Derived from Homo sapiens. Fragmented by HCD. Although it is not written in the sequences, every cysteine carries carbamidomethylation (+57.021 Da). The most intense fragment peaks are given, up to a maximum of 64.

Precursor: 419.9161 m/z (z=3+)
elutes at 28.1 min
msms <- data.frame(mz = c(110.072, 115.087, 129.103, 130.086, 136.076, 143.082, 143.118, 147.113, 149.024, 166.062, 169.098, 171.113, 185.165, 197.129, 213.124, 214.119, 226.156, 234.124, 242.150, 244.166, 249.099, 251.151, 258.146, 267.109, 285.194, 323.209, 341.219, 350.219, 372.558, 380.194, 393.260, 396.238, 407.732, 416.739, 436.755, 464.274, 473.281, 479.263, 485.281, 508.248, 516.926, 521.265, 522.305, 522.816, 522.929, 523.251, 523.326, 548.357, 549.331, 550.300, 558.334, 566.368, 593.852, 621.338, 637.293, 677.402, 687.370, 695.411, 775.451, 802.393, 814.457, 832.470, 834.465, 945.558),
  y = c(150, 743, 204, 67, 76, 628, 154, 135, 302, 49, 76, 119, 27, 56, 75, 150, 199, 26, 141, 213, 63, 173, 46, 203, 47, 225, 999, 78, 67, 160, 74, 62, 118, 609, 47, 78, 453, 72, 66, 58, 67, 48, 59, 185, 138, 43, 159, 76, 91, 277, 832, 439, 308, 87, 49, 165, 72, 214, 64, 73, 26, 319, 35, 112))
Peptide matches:
- AAAVIHEPKPPK (99%)
PTMs: none; Elemental formula: C58H96N16O15; Theoretical neutral mass: 1256.7241 Da; Mass error: +1.9 ppm; Matched intensity: 78%; Protein match: Neuronal vesicle trafficking-associated protein 2 (NSG2, Q9Y328); Species: Homo sapiens; Order not shown by the fragments: P8-K9
Peak identities: 147.11 -> y1, 244.17 -> y2, 341.22 -> y3, 171.11 -> y3^2+, 566.37 -> y5, 695.41 -> y6, 832.47 -> y7, 416.74 -> y7^2+, 945.56 -> y8, 473.28 -> y8^2+, 522.82 -> y9^2+, 558.33 -> y10^2+, 372.56 -> y10^3+, 593.85 -> y11^2+, 396.24 -> y11^3+, 143.08 -> b2, 214.12 -> b3, 129.10 -> y1-18, 130.09 -> y1-17, 226.16 -> y2-18, 323.21 -> y3-18, 677.40 -> y6-18, 814.46 -> y7-18, 407.73 -> y7-18^2+, 464.27 -> y8-18^2+, 115.09 -> a2, 242.15 -> internal-AAV, 249.10 -> internal-HE-18, 251.15 -> internal-IH, 267.11 -> internal-HE, 350.22 -> internal-VIH, 380.19 -> internal-IHE, 479.26 -> internal-VIHE, 110.07 -> imm. H